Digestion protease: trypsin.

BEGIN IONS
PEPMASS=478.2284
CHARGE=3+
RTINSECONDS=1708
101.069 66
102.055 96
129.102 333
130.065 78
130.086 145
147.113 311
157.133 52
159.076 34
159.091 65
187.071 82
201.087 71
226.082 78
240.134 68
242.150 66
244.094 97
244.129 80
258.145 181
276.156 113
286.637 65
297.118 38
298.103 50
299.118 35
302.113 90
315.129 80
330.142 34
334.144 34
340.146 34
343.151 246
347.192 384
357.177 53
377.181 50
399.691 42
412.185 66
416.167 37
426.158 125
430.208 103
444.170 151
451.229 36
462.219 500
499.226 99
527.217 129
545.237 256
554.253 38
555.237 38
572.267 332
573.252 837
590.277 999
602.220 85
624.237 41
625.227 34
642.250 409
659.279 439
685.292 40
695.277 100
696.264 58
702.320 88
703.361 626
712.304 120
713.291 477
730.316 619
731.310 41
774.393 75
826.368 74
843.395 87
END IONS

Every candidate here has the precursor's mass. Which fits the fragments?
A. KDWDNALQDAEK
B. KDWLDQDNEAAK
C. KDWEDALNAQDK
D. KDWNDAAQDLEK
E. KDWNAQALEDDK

A - KDWDNALQDAEK.

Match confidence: 99%
Matched peaks:
147.113 y1
276.156 y2
347.192 y3
462.219 y4
590.277 y5
703.361 y6
774.393 y7
244.129 b2
430.208 b3
545.237 b4
659.279 b5
330.142 b5(2+)
730.316 b6
843.395 b7
129.102 y1-H2O
130.086 y1-NH3
258.145 y2-H2O
572.267 y5-H2O
573.252 y5-NH3
286.637 y5-H2O(2+)
642.250 b5-NH3
712.304 b6-H2O
713.291 b6-NH3
826.368 b7-NH3
702.320 a6
159.076 internal DA-CO
187.071 internal DA
201.087 internal AE
242.150 internal LQ
244.094 internal QD
302.113 internal DW
315.129 internal QDA
357.177 internal LQD
444.170 internal QDAE
102.055 immonium E
159.091 immonium W